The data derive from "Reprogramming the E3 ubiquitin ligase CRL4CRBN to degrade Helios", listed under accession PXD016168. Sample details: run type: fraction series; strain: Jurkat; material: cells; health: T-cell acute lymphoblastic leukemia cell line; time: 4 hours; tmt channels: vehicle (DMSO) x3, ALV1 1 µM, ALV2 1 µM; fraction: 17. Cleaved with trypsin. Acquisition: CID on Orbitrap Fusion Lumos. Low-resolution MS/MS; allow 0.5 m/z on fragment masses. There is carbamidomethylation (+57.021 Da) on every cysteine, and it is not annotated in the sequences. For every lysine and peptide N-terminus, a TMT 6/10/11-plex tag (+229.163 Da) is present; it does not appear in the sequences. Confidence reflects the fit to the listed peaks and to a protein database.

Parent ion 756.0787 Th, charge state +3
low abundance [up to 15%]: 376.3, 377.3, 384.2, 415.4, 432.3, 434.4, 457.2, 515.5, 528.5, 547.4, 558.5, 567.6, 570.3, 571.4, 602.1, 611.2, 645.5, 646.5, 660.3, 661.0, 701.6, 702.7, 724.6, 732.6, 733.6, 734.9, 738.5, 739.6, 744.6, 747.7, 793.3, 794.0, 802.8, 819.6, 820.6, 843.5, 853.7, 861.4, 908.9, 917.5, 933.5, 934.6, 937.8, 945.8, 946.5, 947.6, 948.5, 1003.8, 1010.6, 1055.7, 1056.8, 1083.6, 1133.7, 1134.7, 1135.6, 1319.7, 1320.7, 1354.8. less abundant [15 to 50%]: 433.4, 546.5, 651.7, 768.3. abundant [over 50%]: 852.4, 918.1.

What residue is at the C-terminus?
Lysine, i.e. K.

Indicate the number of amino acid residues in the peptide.
The peptide has 17 residues.

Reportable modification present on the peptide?
None.

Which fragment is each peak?
376.3 y(1) | 377.3 y(1) M+1 | 433.4 y(2) | 434.4 y(2) M+1 | 528.5 y(3)-H2O | 546.5 y(3) | 547.4 y(3) M+1 | 645.5 y(4) | 646.5 y(4) M+1 | 651.7 b(10)-H2O 2+ | 724.6 b(11) 2+ | 732.6 y(5) | 733.6 y(5) M+1 | 768.3 b(12) 2+ | 819.6 y(6) | 852.4 b(14)-H2O 2+ | 861.4 b(14) 2+ | 917.5 b(15) 2+ | 933.5 b(6) | 1133.7 y(9) | 1319.7 b(10)

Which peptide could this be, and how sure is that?
ETDQTETVSVQSSVLGK (prob. 99%)

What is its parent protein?
Transcription factor SPT20 homolog (SUPT20H, Q8NEM7), residues 441 to 457.

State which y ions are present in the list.
y1, y2, y3, y4, y5, y6 and y9.

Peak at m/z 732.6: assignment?
m/z 732.6 corresponds to y(5), i.e. the last 5 residues (SVLGK), charge 1+.